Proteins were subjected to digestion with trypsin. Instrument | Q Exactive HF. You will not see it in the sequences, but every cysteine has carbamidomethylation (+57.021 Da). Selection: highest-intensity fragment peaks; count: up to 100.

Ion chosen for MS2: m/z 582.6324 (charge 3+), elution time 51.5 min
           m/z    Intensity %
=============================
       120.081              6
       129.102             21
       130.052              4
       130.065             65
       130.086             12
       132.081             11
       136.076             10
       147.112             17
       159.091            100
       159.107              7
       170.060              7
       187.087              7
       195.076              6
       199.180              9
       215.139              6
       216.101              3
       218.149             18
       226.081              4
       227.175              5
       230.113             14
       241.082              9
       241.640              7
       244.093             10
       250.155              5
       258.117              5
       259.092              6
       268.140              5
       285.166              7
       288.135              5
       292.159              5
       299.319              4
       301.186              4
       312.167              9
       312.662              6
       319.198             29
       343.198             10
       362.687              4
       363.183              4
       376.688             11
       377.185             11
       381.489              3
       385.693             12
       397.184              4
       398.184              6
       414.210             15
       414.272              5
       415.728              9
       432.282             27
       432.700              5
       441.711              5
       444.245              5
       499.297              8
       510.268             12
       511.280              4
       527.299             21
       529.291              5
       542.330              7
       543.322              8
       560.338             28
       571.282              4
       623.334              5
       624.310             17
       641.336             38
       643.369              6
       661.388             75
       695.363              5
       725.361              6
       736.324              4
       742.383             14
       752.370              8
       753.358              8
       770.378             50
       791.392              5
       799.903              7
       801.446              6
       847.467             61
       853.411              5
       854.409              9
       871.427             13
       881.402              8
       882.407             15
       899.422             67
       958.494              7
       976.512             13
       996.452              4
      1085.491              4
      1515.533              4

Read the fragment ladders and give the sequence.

From precursor m/z 582.6324 and charge 3+, the neutral mass comes to 1744.875 Da.

The y series goes from the C-terminus, and its starting value is water plus a proton (19.018):
y1 147.112: +128.094 = K
y2 218.149: +71.037 = A
y3 319.198: +101.049 = T
y4 432.282: +113.084 = L/I
y5 560.338: +128.056 = Q
y6 661.388: +101.050 = T
y7 847.467: +186.079 = W
y8 976.512: +129.045 = E
Gap between the last y ion and the whole peptide (MH+): 769.37 = a gap that this step does not resolve

Take a proton (1.007) as the start and read the b series from the N-terminus:
b2 285.166: +284.159 = a gap (could be Q + R, in either order)
b3 414.210: +129.044 = E
b4 527.299: +113.089 = L/I
b5 641.336: +114.037 = N
b6 770.378: +129.042 = E
b7 899.422: +129.044 = E
b8 1085.491: +186.069 = W

Together the steps give [gap 284.159]ELNEEWTQLTAK, with each open stretch written as its mass. Any L could be I.

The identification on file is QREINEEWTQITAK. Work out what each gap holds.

The gap of 284.159 is QR, calculated 284.160.
Peptide mass: 1744.874 Da (calculated).

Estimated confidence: secure
Labelled peaks: 147.112: y1 | 218.149: y2 | 319.198: y3 | 432.282: y4 | 560.338: y5 | 661.388: y6 | 847.467: y7 | 976.512: y8 | 285.166: b2 | 414.210: b3 | 527.299: b4 | 641.336: b5 | 770.378: b6 | 385.693: b6++ | 899.422: b7 | 1085.491: b8 | 129.102: y1-H2O | 130.086: y1-NH3 | 301.186: y3-H2O | 414.272: y4-H2O | 542.330: y5-H2O | 415.728: y7-NH3++ | 958.494: y8-H2O | 268.140: b2-NH3 | 397.184: b3-NH3 | 510.268: b4-NH3 | 624.310: b5-NH3 | 312.167: b5-H2O++ | 312.662: b5-NH3++ | 752.370: b6-H2O | 753.358: b6-NH3 | 376.688: b6-H2O++ | 881.402: b7-H2O | 791.392: b13-H2O++ | 499.297: a4 | 742.383: a6 | 871.427: a7 | 215.139: int IT | 226.081: int NE-H2O | 230.113: int TQ | 241.082: int EE-H2O | 244.093: int NE | 259.092: int EE | 288.135: int WT | 343.198: int TQI | 444.245: int TQIT | 159.091: immonium W